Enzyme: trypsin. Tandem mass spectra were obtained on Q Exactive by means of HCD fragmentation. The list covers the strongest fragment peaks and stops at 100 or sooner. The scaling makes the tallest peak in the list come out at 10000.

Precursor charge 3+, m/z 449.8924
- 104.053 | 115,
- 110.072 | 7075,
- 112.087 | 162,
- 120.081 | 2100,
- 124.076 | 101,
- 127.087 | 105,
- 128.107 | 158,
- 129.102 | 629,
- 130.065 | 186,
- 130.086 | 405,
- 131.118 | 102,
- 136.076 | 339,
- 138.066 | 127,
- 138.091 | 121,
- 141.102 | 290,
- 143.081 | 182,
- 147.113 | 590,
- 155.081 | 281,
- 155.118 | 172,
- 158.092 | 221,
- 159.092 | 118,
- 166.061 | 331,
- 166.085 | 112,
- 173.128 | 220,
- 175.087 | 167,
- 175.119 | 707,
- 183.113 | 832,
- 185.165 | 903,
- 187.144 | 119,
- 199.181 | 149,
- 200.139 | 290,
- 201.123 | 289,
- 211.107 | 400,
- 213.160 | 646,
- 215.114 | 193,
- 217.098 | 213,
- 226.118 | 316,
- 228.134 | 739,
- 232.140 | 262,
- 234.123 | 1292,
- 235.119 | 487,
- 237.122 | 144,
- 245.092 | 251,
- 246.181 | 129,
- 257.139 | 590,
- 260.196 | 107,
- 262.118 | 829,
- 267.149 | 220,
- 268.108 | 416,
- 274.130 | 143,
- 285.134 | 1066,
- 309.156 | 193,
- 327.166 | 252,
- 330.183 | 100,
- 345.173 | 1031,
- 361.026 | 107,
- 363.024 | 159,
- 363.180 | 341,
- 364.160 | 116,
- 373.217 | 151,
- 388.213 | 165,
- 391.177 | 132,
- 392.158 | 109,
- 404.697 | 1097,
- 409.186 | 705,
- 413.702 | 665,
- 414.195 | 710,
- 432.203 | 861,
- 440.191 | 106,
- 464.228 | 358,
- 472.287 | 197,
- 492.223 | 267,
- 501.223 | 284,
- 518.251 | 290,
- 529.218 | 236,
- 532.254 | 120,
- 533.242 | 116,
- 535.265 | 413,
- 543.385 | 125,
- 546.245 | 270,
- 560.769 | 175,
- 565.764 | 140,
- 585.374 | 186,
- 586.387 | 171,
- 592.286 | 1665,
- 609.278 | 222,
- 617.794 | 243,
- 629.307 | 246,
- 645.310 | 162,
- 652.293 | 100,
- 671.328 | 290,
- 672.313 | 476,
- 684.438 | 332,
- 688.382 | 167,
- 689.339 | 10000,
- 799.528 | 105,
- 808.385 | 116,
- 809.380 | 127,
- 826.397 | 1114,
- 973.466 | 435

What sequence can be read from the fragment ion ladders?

The precursor is at m/z 449.8924, its charge is 3+, and its neutral mass is 1346.655 Da.

y ladder, read from the C-terminal end, beginning with water plus a proton (19.018):
y1 175.119: +156.101 = R
y2 232.140: +57.021 = G
y3 363.180: +131.040 = M
y4 464.228: +101.048 = T
y5 535.265: +71.037 = A
y6 592.286: +57.021 = G
y7 689.339: +97.053 = P
y8 826.397: +137.058 = H
y9 973.466: +147.069 = F
Gap from the last y ion to MH+: 374.20 = an unresolved gap

Putting the steps together: <gap 374.20>FHPGATMGR. This is not a full sequence.

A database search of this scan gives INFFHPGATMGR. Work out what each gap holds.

INF weighs 374.195, for the gap of 374.20.
Peptide mass: 1346.655 Da (calculated).

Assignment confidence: 99%
Annotated peaks: 104.053 (immonium M), 110.072 (immonium H), 112.087 (immonium R-NH3), 120.081 (immonium F), 127.087 (internal PG-CO), 155.081 (internal PG), 158.092 (y1-NH3+), 175.119 (y1+), 200.139 (a2+), 211.107 (b2-NH3+), 215.114 (y2-NH3+), 226.118 (internal PGA), 228.134 (b2+), 232.140 (y2+), 234.123 (internal NF-CO), 235.119 (internal HP), 257.139 (internal FH-CO), 262.118 (internal NF), 285.134 (internal FH), 327.166 (internal PGAT), 345.173 (y7++), 363.180 (y3+), 404.697 (y8-H2O++), 409.186 (internal NFF), 413.702 (y8++), 432.203 (internal FFH), 464.228 (y4+), 535.265 (y5+), 546.245 (internal NFFH), 560.769 (y10++), 592.286 (y6+), 609.278 (y11-NH3++), 617.794 (y11++), 671.328 (y7-H2O+), 672.313 (y7-NH3+), 689.339 (y7+), 808.385 (y8-H2O+), 826.397 (y8+), 973.466 (y9+)